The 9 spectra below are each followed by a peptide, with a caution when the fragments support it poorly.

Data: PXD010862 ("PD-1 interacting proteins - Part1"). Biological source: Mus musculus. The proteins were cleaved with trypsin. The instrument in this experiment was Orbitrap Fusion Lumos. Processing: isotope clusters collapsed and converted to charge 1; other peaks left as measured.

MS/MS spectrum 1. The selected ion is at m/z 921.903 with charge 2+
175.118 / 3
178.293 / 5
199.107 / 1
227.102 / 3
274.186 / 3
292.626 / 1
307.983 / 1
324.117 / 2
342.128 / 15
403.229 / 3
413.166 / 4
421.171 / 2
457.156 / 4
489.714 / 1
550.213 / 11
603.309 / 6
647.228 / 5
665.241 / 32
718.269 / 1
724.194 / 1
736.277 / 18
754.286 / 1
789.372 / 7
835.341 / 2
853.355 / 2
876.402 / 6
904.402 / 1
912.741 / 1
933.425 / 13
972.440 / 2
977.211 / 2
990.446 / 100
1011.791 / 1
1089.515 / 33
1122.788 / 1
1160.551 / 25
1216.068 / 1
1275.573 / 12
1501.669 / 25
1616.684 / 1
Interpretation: EPDPEDAVGGSGEAEEVR - very high
Chemical formula: C74H115N21O34
Explained intensity: 94%
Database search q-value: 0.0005
Organism: Mus musculus
Assignments:
175.118 / 3 [y1]
178.293 / 5 [none]
199.107 / 1 [a2]
227.102 / 3 [b2]
274.186 / 3 [y2]
292.626 / 1 [none]
307.983 / 1 [none]
324.117 / 2 [b3-H2O]
342.128 / 15 [b3]
403.229 / 3 [y3]
413.166 / 4 [int. PEDA]
421.171 / 2 [b4-H2O]
457.156 / 4 [int. DPED]
489.714 / 1 [none]
550.213 / 11 [b5-H2O]
603.309 / 6 [y5]
647.228 / 5 [none]
665.241 / 32 [b6-H2O]
718.269 / 1 [none]
724.194 / 1 [none]
736.277 / 18 [b7-H2O]
754.286 / 1 [b7]
789.372 / 7 [y7]
835.341 / 2 [b8-H2O]
853.355 / 2 [b8]
876.402 / 6 [y8]
904.402 / 1 [none]
912.741 / 1 [none]
933.425 / 13 [y9]
972.440 / 2 [y10-H2O]
977.211 / 2 [none]
990.446 / 100 [y10]
1011.791 / 1 [none]
1089.515 / 33 [y11]
1122.788 / 1 [none]
1160.551 / 25 [y12]
1216.068 / 1 [none]
1275.573 / 12 [y13]
1501.669 / 25 [y15]
1616.684 / 1 [y16]

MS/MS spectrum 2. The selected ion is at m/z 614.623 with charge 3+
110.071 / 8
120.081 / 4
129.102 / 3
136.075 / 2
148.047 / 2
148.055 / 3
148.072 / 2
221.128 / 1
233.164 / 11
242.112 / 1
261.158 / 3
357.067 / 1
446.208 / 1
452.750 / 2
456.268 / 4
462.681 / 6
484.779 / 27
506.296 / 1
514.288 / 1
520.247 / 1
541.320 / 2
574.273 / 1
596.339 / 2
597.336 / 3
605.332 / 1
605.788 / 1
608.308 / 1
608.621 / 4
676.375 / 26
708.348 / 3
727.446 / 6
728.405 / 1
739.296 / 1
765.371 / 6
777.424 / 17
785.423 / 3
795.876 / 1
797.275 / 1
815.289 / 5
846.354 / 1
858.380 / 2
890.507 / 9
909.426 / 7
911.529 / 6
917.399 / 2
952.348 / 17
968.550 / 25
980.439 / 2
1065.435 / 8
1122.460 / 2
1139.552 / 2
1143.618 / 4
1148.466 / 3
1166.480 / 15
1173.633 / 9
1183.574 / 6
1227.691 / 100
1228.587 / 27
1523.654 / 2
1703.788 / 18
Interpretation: HNNC(cam)MASHLTPAVYAR - high
Chemical formula: C77H120N26O23S2
Explained intensity: 27%
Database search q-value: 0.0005
Organism: Mus musculus
Assignments:
110.071 / 8 [immonium H]
120.081 / 4 [none]
129.102 / 3 [none]
136.075 / 2 [immonium Y]
148.047 / 2 [none]
148.055 / 3 [none]
148.072 / 2 [none]
221.128 / 1 [none]
233.164 / 11 [none]
242.112 / 1 [none]
261.158 / 3 [none]
357.067 / 1 [none]
446.208 / 1 [none]
452.750 / 2 [none]
456.268 / 4 [none]
462.681 / 6 [none]
484.779 / 27 [none]
506.296 / 1 [none]
514.288 / 1 [y9 2+]
520.247 / 1 [none]
541.320 / 2 [none]
574.273 / 1 [none]
596.339 / 2 [none]
597.336 / 3 [none]
605.332 / 1 [none]
605.788 / 1 [none]
608.308 / 1 [none]
608.621 / 4 [p-H2O 3+]
676.375 / 26 [y6]
708.348 / 3 [none]
727.446 / 6 [none]
728.405 / 1 [none]
739.296 / 1 [none]
765.371 / 6 [none]
777.424 / 17 [y7]
785.423 / 3 [none]
795.876 / 1 [y14 2+]
797.275 / 1 [b7-H2O]
815.289 / 5 [b7]
846.354 / 1 [none]
858.380 / 2 [none]
890.507 / 9 [y8]
909.426 / 7 [none]
911.529 / 6 [none]
917.399 / 2 [none]
952.348 / 17 [b8]
968.550 / 25 [none]
980.439 / 2 [none]
1065.435 / 8 [b9]
1122.460 / 2 [none]
1139.552 / 2 [none]
1143.618 / 4 [none]
1148.466 / 3 [b10-H2O]
1166.480 / 15 [b10]
1173.633 / 9 [none]
1183.574 / 6 [none]
1227.691 / 100 [none]
1228.587 / 27 [none]
1523.654 / 2 [none]
1703.788 / 18 [none]

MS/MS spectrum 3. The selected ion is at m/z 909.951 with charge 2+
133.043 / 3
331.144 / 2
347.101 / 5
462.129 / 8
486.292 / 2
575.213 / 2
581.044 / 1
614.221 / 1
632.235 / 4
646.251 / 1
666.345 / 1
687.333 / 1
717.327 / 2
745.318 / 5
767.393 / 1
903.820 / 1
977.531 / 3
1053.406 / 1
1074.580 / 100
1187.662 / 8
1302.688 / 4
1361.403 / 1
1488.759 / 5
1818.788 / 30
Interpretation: AVC(cam)GEDLPPLTYDQLK - high
Chemical formula: C80H127N19O27S
Explained intensity: 80%
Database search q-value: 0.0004
Organism: Mus musculus
Assignments:
133.043 / 3 [immonium C(cam)]
331.144 / 2 [b3]
347.101 / 5 [int. C(cam)GE]
462.129 / 8 [int. C(cam)GED]
486.292 / 2 [none]
575.213 / 2 [none]
581.044 / 1 [none]
614.221 / 1 [b6-H2O]
632.235 / 4 [b6]
646.251 / 1 [none]
666.345 / 1 [y5]
687.333 / 1 [int. PPLTYD]
717.327 / 2 [a7]
745.318 / 5 [b7]
767.393 / 1 [y6]
903.820 / 1 [none]
977.531 / 3 [y8]
1053.406 / 1 [none]
1074.580 / 100 [y9]
1187.662 / 8 [y10]
1302.688 / 4 [y11]
1361.403 / 1 [none]
1488.759 / 5 [y13]
1818.788 / 30 [none]

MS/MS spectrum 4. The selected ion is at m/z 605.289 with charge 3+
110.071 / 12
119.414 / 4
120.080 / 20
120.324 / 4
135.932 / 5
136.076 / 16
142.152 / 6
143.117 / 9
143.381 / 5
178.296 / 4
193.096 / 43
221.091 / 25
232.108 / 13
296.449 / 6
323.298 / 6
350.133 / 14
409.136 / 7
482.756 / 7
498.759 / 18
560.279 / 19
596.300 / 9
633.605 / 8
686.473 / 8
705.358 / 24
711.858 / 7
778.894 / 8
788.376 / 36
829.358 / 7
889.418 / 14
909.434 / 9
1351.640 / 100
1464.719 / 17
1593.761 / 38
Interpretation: GYELPEHVTTPDYHR - high
Chemical formula: C81H116N22O26
Explained intensity: 63%
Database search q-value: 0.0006
Organism: Mus musculus
Assignments:
110.071 / 12 [immonium H]
119.414 / 4 [none]
120.080 / 20 [none]
120.324 / 4 [none]
135.932 / 5 [none]
136.076 / 16 [immonium Y]
142.152 / 6 [none]
143.117 / 9 [none]
143.381 / 5 [none]
178.296 / 4 [none]
193.096 / 43 [a2]
221.091 / 25 [b2]
232.108 / 13 [none]
296.449 / 6 [none]
323.298 / 6 [none]
350.133 / 14 [b3]
409.136 / 7 [none]
482.756 / 7 [none]
498.759 / 18 [none]
560.279 / 19 [b5]
596.300 / 9 [none]
633.605 / 8 [none]
686.473 / 8 [none]
705.358 / 24 [none]
711.858 / 7 [none]
778.894 / 8 [none]
788.376 / 36 [y6]
829.358 / 7 [none]
889.418 / 14 [y7]
909.434 / 9 [none]
1351.640 / 100 [y11]
1464.719 / 17 [y12]
1593.761 / 38 [y13]

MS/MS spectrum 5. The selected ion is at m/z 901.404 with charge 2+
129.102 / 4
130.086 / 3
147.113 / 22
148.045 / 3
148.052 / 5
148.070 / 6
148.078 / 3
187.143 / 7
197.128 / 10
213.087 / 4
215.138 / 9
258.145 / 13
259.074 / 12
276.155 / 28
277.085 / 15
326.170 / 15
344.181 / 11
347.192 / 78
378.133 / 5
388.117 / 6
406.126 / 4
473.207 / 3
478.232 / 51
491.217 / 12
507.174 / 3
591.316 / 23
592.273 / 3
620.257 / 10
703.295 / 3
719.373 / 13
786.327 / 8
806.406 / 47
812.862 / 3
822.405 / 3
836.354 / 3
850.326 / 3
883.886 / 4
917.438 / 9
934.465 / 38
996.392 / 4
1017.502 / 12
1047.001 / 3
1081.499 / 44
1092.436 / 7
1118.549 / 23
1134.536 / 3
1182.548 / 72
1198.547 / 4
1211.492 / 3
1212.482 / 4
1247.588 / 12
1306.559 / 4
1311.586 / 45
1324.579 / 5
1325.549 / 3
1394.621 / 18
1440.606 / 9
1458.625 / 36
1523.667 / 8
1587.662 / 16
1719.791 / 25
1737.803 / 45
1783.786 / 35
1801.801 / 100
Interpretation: LTEM(ox)ETM(ox)QSQLMAEK - very high
Chemical formula: C72H124N18O29S3
Explained intensity: 84%
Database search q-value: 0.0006
Organism: Mus musculus
Assignments:
129.102 / 4 [y1-H2O]
130.086 / 3 [y1-NH3]
147.113 / 22 [y1]
148.045 / 3 [none]
148.052 / 5 [none]
148.070 / 6 [none]
148.078 / 3 [none]
187.143 / 7 [a2]
197.128 / 10 [b2-H2O]
213.087 / 4 [none]
215.138 / 9 [b2]
258.145 / 13 [y2-H2O]
259.074 / 12 [int. EM(ox)-H2O]
276.155 / 28 [y2]
277.085 / 15 [int. EM(ox)]
326.170 / 15 [b3-H2O]
344.181 / 11 [b3]
347.192 / 78 [y3]
378.133 / 5 [int. TEM(ox)]
388.117 / 6 [int. EM(ox)E-H2O]
406.126 / 4 [int. EM(ox)E]
473.207 / 3 [b4-H2O]
478.232 / 51 [y4]
491.217 / 12 [b4]
507.174 / 3 [int. TEM(ox)E]
591.316 / 23 [y5]
592.273 / 3 [none]
620.257 / 10 [b5]
703.295 / 3 [b6-H2O]
719.373 / 13 [y6]
786.327 / 8 [none]
806.406 / 47 [y7]
812.862 / 3 [none]
822.405 / 3 [none]
836.354 / 3 [y14-NH3 2+]
850.326 / 3 [b7-H2O]
883.886 / 4 [none]
917.438 / 9 [y8-NH3]
934.465 / 38 [y8]
996.392 / 4 [b8]
1017.502 / 12 [y9-CH4SO]
1047.001 / 3 [none]
1081.499 / 44 [y9]
1092.436 / 7 [none]
1118.549 / 23 [y10-CH4SO]
1134.536 / 3 [none]
1182.548 / 72 [y10]
1198.547 / 4 [none]
1211.492 / 3 [b10]
1212.482 / 4 [none]
1247.588 / 12 [y11-CH4SO]
1306.559 / 4 [b11-H2O]
1311.586 / 45 [y11]
1324.579 / 5 [b11]
1325.549 / 3 [none]
1394.621 / 18 [y12-CH4SO]
1440.606 / 9 [y12-H2O]
1458.625 / 36 [y12]
1523.667 / 8 [y13-CH4SO]
1587.662 / 16 [y13]
1719.791 / 25 [none]
1737.803 / 45 [none]
1783.786 / 35 [none]
1801.801 / 100 [p]

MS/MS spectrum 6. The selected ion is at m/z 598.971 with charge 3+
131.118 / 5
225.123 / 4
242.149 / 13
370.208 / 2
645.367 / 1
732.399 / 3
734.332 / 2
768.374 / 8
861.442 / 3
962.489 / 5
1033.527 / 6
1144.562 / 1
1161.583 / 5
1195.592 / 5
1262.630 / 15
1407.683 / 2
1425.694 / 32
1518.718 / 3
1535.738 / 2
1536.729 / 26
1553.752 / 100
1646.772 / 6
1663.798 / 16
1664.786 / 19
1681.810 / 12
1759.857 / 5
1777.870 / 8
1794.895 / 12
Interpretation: LQQYTQATESSGRTPK - very high
Chemical formula: C75H123N23O28
Explained intensity: 90%
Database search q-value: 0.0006
Organism: Mus musculus
Assignments:
131.118 / 5 [none]
225.123 / 4 [b2-NH3]
242.149 / 13 [b2]
370.208 / 2 [b3]
645.367 / 1 [y6]
732.399 / 3 [y7]
734.332 / 2 [none]
768.374 / 8 [y14-H2O 2+]
861.442 / 3 [y8]
962.489 / 5 [y9]
1033.527 / 6 [y10]
1144.562 / 1 [y11-NH3]
1161.583 / 5 [y11]
1195.592 / 5 [none]
1262.630 / 15 [y12]
1407.683 / 2 [y13-H2O]
1425.694 / 32 [y13]
1518.718 / 3 [none]
1535.738 / 2 [y14-H2O]
1536.729 / 26 [y14-NH3]
1553.752 / 100 [y14]
1646.772 / 6 [none]
1663.798 / 16 [y15-H2O]
1664.786 / 19 [y15-NH3]
1681.810 / 12 [y15]
1759.857 / 5 [none]
1777.870 / 8 [none]
1794.895 / 12 [p]

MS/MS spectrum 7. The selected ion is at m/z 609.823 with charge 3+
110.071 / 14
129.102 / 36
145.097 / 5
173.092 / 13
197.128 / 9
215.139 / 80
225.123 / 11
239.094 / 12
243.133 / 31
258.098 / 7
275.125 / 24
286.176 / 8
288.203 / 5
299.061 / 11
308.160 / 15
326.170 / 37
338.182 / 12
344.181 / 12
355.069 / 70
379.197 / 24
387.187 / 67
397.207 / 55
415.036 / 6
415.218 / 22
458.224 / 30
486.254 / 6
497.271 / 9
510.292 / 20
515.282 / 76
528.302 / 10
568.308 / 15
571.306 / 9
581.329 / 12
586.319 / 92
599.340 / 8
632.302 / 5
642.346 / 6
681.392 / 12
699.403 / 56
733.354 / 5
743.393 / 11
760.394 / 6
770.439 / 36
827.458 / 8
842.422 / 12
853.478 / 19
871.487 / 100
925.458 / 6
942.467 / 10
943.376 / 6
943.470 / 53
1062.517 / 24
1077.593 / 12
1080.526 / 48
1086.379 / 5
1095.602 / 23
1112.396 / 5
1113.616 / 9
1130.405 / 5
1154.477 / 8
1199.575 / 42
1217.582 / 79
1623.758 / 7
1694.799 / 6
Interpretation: not identified

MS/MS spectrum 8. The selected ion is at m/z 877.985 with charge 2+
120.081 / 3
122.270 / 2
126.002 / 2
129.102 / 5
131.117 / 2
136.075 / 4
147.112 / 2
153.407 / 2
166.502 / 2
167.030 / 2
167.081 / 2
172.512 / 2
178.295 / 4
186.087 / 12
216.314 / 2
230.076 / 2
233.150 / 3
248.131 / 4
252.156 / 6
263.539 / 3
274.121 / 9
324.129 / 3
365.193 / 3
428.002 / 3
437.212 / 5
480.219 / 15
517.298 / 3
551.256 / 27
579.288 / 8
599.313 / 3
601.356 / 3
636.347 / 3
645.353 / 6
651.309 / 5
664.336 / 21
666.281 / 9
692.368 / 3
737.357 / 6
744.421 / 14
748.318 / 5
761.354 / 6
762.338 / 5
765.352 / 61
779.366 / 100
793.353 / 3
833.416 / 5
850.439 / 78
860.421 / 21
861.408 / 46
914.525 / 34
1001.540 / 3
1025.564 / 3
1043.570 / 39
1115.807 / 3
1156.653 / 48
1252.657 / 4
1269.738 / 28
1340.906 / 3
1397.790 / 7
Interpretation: GQATQLLEGLVQELQK - very high
Chemical formula: C76H131N21O26
Explained intensity: 29%
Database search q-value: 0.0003
Organism: Mus musculus
Assignments:
120.081 / 3 [none]
122.270 / 2 [none]
126.002 / 2 [none]
129.102 / 5 [y1-H2O]
131.117 / 2 [none]
136.075 / 4 [none]
147.112 / 2 [y1]
153.407 / 2 [none]
166.502 / 2 [none]
167.030 / 2 [none]
167.081 / 2 [none]
172.512 / 2 [none]
178.295 / 4 [none]
186.087 / 12 [b2]
216.314 / 2 [none]
230.076 / 2 [none]
233.150 / 3 [none]
248.131 / 4 [none]
252.156 / 6 [none]
263.539 / 3 [none]
274.121 / 9 [none]
324.129 / 3 [none]
365.193 / 3 [none]
428.002 / 3 [none]
437.212 / 5 [none]
480.219 / 15 [none]
517.298 / 3 [y4]
551.256 / 27 [none]
579.288 / 8 [none]
599.313 / 3 [b6]
601.356 / 3 [none]
636.347 / 3 [none]
645.353 / 6 [y5]
651.309 / 5 [none]
664.336 / 21 [none]
666.281 / 9 [none]
692.368 / 3 [none]
737.357 / 6 [none]
744.421 / 14 [y6]
748.318 / 5 [none]
761.354 / 6 [none]
762.338 / 5 [none]
765.352 / 61 [none]
779.366 / 100 [none]
793.353 / 3 [none]
833.416 / 5 [none]
850.439 / 78 [none]
860.421 / 21 [none]
861.408 / 46 [none]
914.525 / 34 [y8]
1001.540 / 3 [none]
1025.564 / 3 [y9-H2O]
1043.570 / 39 [y9]
1115.807 / 3 [none]
1156.653 / 48 [y10]
1252.657 / 4 [none]
1269.738 / 28 [y11]
1340.906 / 3 [none]
1397.790 / 7 [y12]

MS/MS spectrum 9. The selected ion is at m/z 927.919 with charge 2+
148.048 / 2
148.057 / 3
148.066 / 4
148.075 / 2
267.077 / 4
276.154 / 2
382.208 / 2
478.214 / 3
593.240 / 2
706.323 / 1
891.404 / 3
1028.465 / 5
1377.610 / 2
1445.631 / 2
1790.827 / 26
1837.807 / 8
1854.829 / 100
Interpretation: (pyro)-QGAGLNM(ox)GVHNALDSDEK - high
Chemical formula: C75H119N23O30S
Explained intensity: 70%
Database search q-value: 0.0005
Organism: Mus musculus
Assignments:
148.048 / 2 [none]
148.057 / 3 [none]
148.066 / 4 [none]
148.075 / 2 [none]
267.077 / 4 [none]
276.154 / 2 [y2]
382.208 / 2 [none]
478.214 / 3 [y4]
593.240 / 2 [y5]
706.323 / 1 [y6]
891.404 / 3 [y8]
1028.465 / 5 [y9]
1377.610 / 2 [b14]
1445.631 / 2 [y13]
1790.827 / 26 [none]
1837.807 / 8 [none]
1854.829 / 100 [p]